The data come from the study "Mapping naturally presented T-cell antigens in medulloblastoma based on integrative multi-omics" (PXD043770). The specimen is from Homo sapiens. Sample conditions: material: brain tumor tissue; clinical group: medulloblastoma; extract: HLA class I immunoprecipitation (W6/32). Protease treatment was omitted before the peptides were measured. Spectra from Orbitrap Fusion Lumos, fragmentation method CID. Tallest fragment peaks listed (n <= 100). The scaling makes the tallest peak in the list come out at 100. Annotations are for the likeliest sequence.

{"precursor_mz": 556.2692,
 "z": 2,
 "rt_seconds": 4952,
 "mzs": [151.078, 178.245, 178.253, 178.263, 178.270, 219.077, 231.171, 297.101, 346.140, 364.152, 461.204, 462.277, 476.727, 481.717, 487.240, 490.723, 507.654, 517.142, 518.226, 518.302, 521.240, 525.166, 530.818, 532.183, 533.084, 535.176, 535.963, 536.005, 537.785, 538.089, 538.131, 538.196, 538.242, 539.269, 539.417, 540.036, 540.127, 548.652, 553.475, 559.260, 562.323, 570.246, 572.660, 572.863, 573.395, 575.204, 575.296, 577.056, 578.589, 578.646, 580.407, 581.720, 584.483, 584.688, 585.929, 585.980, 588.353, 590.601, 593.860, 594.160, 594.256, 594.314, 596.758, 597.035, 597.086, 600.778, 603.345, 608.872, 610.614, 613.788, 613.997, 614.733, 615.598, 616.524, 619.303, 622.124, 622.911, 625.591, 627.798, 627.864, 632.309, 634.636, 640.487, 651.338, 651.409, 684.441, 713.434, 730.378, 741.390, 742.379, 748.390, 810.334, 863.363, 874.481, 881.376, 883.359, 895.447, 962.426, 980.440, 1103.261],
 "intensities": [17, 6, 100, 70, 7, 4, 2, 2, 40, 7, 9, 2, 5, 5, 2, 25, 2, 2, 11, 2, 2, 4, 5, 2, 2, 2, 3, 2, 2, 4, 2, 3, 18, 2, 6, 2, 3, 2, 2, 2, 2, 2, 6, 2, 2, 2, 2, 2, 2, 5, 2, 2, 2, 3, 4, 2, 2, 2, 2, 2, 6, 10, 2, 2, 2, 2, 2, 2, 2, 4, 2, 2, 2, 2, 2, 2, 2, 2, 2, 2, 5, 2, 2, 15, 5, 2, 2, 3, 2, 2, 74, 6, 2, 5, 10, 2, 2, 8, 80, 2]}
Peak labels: y(5) 594.31 | y(6) +G 651.34 | y(7) +P 748.39 | b(3) +ESF 364.15 | b(4) +P 461.20 | b(5) +G 518.23 | b(9) 980.44 | y(7)-H2O 730.38 | b(3)-H2O 346.14 | b(9)-H2O 962.43
Call: ESFPGIYDAL - 85%; alternatively ESFPGIYDAI - 15%
I/L variants: identical fragment masses.
Mods: none
Formula: C52H74N10O17
Backbone bonds with an ion: 4 of 9
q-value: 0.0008
Measured neutral mass: 1110.524 Da
Residues whose order the peaks leave open: E1-F3, I6-A9